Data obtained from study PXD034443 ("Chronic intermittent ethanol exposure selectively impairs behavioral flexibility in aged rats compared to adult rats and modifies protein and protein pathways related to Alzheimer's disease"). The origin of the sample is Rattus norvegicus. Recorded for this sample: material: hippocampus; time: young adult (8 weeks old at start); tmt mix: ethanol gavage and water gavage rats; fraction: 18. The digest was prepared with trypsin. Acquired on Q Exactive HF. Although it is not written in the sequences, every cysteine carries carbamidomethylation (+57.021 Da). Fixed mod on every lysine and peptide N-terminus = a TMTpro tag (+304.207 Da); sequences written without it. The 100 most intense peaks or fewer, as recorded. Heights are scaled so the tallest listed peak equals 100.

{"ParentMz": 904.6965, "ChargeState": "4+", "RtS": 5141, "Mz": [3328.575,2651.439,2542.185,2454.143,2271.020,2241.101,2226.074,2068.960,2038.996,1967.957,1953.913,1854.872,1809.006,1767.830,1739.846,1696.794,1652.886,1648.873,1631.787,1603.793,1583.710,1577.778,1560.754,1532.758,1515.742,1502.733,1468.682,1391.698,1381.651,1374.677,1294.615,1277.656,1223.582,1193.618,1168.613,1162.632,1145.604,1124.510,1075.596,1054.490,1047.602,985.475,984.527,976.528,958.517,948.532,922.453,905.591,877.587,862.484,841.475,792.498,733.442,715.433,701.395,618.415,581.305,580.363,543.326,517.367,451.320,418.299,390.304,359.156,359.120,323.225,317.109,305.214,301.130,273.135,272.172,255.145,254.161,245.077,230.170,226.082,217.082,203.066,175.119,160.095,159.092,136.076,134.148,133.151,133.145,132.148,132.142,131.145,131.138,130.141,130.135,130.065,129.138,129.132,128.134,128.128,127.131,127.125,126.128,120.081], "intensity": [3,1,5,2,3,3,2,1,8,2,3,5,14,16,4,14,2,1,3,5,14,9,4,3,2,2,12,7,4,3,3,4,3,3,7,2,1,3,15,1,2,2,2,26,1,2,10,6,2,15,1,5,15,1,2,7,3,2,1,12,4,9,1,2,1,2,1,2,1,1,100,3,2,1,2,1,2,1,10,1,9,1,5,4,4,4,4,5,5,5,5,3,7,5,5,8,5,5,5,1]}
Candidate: LVTDENVSDNWAIDSSAVSDWNVGRPPDPR (99%)
PTMs: only the fixed ones | Monoisotopic mass: 3614.7562 Da | Intensity explained: 69% | Backbone bonds with an ion: 18 of 29 | Protein: Low molecular weight phosphotyrosine protein phosphatase (Acp1, A0ABK0L3H8) | Position in protein: 76-105 | Protein's organism: Rattus norvegicus | Measured neutral mass: 3614.757 Da
Ion assignments: reporter = 126.128; reporter = 127.125; reporter = 127.131; reporter = 128.128; reporter = 128.134; reporter = 129.132; reporter = 129.138; reporter = 130.135; reporter = 130.141; reporter = 131.138; reporter = 131.145; reporter = 132.142; reporter = 132.148; reporter = 133.145; reporter = 133.151; reporter = 134.148; Imm-W = 159.092; Imm-W isotope = 160.095; y1 = 175.119; internal SD = 203.066; internal TD = 217.082; internal DE = 245.077; y2-H2O = 254.161; y2-NH3 = 255.145; y2 = 272.172; internal NW-CO = 273.135; internal NW = 301.130; whole tag = 305.214; internal SDN = 317.109; internal DEN = 359.120; a1 = 390.304; b1 = 418.299; b2 = 517.367; y5 = 581.305; b3 = 618.415; b4-H2O = 715.433; b4 = 733.442; b5 = 862.484; a6 = 948.532; b6-H2O = 958.517; b6 = 976.528; a7 = 1047.602; b7 = 1075.596; b8-NH3 = 1145.604; b8 = 1162.632; y10 = 1193.618; b9 = 1277.656; b10-NH3 = 1374.677; b10 = 1391.698; b11-NH3 = 1560.754; b11 = 1577.778; b12-NH3 = 1631.787; y16 = 1739.846; y17 = 1854.872; y18 = 1967.957; y19 = 2038.996; y22 = 2454.143